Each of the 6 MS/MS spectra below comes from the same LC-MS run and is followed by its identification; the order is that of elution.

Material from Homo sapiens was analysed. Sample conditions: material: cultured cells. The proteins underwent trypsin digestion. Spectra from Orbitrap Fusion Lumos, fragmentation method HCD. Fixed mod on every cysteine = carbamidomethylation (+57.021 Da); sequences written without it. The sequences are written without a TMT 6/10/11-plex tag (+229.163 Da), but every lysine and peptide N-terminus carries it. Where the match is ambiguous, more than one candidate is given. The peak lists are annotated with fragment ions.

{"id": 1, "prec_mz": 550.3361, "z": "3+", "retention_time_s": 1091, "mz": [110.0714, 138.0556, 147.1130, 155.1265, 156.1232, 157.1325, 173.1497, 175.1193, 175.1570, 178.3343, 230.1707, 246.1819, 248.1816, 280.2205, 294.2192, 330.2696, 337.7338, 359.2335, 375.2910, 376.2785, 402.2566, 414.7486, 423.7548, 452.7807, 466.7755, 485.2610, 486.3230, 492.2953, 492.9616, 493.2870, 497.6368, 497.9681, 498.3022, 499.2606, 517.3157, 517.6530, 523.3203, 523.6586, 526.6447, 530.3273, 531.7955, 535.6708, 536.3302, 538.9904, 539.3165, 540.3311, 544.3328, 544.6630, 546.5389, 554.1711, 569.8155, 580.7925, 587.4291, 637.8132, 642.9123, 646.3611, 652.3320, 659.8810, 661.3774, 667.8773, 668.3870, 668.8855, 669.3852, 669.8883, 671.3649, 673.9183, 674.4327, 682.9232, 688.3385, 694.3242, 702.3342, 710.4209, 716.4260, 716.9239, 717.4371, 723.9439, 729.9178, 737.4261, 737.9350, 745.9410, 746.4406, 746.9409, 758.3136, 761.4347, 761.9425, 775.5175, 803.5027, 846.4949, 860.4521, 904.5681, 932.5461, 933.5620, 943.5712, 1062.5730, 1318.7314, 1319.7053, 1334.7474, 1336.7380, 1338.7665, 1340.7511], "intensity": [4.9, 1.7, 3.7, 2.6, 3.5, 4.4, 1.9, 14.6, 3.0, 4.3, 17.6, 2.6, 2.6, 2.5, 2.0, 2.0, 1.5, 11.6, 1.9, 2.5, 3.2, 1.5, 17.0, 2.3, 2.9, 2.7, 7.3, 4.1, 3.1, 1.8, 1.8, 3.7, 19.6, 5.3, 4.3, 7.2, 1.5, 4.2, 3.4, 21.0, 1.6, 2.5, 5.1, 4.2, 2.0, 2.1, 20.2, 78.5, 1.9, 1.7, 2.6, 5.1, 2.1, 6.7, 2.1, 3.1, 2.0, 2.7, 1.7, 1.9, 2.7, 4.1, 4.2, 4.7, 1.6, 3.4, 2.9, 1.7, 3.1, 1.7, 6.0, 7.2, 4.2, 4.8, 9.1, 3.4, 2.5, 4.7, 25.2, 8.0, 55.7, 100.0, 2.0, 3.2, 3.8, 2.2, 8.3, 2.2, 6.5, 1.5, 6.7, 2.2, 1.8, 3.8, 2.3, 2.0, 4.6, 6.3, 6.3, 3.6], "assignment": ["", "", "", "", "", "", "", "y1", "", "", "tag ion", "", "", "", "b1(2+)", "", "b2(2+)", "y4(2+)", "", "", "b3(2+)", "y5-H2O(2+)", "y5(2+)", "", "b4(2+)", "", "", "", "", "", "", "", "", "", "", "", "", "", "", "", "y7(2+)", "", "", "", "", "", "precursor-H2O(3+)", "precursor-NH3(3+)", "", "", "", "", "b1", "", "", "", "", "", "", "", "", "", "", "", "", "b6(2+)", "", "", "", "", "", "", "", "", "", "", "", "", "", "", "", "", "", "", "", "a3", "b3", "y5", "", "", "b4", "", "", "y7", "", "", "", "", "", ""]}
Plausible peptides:
* KSEEGKQR, very strong, 99%
Modifications: only the fixed ones
Protein's organism: Homo sapiens

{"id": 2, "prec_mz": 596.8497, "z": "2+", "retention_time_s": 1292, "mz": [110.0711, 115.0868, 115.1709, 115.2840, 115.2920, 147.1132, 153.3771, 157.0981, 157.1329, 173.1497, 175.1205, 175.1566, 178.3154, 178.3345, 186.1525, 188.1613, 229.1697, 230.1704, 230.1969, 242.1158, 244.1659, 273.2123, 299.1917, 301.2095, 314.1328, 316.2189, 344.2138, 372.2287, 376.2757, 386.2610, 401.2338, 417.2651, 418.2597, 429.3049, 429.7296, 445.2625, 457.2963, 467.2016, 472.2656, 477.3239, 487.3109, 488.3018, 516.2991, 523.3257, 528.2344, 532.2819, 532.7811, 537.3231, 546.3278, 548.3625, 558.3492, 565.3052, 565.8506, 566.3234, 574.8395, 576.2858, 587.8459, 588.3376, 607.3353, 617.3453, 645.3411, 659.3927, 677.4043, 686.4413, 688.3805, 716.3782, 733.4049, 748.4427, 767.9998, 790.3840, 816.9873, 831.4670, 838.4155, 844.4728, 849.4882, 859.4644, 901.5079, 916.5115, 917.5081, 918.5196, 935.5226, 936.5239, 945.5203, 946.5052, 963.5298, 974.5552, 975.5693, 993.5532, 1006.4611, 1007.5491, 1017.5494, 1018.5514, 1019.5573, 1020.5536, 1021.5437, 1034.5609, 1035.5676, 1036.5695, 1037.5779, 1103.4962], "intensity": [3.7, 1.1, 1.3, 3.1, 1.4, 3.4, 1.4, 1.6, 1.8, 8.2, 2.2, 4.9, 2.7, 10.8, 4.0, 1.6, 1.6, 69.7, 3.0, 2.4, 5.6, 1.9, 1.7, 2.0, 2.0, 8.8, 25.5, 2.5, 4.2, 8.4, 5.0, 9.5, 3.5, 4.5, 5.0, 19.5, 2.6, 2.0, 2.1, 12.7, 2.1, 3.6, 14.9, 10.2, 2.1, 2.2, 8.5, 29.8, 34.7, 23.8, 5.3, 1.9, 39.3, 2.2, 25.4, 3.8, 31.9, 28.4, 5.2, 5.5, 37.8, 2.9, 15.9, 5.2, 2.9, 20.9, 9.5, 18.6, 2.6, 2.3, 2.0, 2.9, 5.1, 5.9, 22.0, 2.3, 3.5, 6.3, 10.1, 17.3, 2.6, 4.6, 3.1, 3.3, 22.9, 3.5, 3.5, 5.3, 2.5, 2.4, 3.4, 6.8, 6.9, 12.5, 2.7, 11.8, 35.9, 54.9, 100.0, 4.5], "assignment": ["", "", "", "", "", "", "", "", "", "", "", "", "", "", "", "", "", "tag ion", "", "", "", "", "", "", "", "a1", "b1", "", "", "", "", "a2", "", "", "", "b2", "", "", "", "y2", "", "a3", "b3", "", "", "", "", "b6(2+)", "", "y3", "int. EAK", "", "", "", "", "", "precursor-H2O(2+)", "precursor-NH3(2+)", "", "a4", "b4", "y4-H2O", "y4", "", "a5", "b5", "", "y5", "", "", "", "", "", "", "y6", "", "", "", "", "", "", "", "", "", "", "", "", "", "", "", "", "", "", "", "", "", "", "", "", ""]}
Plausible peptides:
* NTAEAKT, very strong, 99%
Modifications: only the fixed ones
Protein's organism: Homo sapiens

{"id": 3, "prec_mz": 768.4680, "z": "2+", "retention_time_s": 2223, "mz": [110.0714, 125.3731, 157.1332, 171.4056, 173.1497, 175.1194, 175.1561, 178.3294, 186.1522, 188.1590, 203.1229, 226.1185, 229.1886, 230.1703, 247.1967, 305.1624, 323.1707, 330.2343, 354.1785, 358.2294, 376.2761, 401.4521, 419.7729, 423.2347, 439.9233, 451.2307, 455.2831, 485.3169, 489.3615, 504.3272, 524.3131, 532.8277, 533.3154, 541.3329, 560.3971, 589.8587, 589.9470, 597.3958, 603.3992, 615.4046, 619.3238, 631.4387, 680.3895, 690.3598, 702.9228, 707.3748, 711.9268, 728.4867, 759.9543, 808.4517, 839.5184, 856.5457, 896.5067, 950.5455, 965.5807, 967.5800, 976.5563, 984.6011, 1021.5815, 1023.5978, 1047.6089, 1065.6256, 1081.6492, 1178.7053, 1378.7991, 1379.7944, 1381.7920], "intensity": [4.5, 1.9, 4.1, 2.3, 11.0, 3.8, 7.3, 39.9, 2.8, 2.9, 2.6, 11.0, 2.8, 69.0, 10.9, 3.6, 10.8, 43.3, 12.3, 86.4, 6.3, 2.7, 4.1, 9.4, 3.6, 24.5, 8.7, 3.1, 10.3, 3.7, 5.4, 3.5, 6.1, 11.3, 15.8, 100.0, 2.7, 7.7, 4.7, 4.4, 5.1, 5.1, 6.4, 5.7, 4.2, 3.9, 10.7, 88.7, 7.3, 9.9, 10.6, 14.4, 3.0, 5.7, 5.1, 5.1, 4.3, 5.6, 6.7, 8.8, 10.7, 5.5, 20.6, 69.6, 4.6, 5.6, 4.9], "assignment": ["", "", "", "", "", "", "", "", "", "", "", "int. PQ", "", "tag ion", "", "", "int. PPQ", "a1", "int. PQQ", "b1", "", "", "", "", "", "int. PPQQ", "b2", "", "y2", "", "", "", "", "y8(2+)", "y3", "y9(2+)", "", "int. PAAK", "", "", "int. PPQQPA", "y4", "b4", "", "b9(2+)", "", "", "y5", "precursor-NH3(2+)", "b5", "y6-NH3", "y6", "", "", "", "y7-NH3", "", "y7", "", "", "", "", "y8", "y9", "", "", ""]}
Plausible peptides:
* QPPQQPAAKI, very strong, 99%
Modifications: only the fixed ones
Protein's organism: Homo sapiens

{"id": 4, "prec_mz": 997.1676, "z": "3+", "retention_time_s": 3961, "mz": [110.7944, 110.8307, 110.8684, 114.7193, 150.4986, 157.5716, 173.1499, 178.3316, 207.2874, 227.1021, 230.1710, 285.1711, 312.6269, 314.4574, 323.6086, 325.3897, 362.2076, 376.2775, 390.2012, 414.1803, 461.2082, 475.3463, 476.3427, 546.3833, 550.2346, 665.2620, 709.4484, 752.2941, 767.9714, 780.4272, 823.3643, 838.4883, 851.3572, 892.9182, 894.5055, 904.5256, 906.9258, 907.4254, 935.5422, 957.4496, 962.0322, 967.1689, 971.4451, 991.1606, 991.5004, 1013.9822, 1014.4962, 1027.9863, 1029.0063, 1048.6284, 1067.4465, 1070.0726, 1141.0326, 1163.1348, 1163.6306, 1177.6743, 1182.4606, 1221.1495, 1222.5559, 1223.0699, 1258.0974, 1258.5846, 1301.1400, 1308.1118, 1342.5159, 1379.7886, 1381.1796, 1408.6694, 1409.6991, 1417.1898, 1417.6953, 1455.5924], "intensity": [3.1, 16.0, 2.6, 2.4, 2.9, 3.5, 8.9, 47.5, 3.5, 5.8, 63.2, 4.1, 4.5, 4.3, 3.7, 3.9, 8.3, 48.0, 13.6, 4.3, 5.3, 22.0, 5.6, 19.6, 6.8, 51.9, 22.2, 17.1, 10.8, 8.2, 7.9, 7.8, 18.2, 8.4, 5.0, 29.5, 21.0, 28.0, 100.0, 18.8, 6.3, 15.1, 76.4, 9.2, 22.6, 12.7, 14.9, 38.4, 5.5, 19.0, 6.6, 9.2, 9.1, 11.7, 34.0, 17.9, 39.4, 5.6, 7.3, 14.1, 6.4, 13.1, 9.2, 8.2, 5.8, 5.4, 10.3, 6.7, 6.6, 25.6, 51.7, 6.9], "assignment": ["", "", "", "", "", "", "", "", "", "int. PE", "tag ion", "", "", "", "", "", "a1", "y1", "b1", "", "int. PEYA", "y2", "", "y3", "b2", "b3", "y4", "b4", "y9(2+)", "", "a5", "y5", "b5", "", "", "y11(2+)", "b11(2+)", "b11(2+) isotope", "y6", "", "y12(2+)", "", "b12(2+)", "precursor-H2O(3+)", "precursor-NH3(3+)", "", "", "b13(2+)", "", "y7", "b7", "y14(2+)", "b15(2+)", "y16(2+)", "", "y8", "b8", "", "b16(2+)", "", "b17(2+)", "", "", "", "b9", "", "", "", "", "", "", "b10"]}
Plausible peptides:
* CCDSVSEDCIKELPEYAVK, very strong, 99%
Modifications: only the fixed ones
Protein's organism: Bos taurus

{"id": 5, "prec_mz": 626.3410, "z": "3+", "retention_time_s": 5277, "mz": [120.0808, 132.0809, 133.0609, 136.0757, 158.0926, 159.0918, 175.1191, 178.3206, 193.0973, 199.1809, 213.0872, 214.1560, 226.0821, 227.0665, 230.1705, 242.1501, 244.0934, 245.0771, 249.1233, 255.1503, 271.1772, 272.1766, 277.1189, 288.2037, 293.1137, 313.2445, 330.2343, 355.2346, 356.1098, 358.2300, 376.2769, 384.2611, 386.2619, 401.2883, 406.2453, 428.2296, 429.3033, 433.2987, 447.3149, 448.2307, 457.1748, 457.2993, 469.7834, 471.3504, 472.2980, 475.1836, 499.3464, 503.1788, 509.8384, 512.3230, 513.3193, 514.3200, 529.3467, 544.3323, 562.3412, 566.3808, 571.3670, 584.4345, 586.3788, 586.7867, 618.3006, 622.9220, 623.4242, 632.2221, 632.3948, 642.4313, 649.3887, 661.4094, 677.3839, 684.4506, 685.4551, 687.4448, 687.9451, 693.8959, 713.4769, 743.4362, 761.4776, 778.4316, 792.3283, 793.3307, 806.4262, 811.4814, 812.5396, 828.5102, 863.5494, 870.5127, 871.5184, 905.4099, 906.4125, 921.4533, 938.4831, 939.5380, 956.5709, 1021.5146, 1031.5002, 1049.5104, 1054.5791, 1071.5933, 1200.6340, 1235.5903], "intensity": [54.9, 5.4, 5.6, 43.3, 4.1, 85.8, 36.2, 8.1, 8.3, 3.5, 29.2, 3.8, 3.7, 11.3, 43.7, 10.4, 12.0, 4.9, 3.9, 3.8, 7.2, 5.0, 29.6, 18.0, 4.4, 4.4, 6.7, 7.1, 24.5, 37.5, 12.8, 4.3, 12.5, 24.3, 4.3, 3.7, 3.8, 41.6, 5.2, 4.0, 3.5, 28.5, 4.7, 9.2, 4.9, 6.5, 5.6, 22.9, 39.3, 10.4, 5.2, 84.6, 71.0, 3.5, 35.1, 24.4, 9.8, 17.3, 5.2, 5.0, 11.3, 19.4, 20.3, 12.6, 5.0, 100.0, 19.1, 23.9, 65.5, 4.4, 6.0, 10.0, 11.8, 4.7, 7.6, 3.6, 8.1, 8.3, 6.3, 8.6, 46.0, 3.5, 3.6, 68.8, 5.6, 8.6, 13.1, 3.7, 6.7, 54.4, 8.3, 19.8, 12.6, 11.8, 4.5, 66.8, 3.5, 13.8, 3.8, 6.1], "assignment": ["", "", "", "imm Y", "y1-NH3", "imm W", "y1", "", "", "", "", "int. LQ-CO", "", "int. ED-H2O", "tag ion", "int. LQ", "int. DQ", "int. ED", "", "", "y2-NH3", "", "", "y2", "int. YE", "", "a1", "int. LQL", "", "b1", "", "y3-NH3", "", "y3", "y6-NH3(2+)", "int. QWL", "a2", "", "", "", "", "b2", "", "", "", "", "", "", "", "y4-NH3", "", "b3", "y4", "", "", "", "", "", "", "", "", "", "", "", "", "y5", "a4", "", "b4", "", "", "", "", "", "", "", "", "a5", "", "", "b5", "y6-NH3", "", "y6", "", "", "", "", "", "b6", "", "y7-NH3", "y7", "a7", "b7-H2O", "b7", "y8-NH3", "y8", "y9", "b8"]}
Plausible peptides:
* QVGYEDQWLQLLR, very strong, 99%
Modifications: only the fixed ones
Protein's organism: Homo sapiens

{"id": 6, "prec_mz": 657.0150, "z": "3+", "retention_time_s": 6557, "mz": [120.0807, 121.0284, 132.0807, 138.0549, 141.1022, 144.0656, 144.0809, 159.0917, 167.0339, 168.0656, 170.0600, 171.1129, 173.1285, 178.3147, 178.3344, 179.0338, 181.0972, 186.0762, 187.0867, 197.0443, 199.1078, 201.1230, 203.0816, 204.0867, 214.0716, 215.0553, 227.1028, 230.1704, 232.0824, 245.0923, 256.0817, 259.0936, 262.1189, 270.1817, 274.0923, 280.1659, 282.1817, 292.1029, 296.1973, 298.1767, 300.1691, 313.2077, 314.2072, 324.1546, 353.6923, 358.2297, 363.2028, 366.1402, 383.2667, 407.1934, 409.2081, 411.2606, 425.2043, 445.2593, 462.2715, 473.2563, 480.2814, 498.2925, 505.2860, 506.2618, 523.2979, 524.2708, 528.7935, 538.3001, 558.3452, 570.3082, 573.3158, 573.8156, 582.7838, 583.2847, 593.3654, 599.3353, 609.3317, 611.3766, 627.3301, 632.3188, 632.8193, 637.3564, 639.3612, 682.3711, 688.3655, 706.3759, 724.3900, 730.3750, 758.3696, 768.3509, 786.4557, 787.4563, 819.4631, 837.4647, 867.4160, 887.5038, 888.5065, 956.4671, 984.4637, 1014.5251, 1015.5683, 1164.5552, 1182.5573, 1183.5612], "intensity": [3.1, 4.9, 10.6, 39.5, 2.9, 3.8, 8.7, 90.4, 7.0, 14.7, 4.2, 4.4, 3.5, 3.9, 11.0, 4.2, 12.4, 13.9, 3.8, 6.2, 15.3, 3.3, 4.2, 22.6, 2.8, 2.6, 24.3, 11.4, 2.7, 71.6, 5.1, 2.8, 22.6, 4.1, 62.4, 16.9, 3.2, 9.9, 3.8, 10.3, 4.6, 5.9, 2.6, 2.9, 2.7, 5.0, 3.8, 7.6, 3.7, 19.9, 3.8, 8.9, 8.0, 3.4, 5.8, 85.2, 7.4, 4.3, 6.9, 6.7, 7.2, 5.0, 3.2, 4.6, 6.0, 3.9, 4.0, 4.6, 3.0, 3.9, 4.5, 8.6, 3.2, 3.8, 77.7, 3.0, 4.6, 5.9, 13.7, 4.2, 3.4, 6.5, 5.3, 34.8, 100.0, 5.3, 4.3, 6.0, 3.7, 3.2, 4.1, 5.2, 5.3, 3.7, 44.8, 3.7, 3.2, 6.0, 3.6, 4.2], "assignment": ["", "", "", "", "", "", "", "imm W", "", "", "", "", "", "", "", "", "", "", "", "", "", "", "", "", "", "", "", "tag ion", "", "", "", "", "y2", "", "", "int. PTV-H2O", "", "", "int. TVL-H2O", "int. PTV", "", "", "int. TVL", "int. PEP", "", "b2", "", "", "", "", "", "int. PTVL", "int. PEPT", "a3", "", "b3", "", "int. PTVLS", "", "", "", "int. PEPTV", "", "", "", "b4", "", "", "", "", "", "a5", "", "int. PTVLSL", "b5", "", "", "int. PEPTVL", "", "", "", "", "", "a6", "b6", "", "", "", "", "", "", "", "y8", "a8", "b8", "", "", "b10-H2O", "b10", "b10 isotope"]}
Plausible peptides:
* GADPGMPEPTVLSLLWG, very strong, 99%
Modifications: only the fixed ones
Protein's organism: Homo sapiens